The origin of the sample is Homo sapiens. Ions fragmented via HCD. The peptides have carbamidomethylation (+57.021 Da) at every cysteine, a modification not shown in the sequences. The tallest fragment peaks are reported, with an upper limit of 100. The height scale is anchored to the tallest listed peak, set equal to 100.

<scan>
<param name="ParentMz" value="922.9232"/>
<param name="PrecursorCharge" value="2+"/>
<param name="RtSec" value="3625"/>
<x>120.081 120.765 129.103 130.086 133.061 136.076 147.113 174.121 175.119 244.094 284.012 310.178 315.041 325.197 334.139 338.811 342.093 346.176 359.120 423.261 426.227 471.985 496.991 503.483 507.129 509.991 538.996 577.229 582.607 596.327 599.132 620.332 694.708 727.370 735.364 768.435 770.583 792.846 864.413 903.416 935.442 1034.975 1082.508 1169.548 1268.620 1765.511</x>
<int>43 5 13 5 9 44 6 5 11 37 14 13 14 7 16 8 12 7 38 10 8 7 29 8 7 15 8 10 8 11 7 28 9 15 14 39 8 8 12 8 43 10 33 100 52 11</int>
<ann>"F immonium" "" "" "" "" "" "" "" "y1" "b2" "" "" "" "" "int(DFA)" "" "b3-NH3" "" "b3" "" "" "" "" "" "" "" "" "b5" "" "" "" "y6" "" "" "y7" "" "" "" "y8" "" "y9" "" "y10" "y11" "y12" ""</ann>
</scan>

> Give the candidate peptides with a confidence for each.
DQDFAVSFAEDASSSLR
Confidence in the match: 99%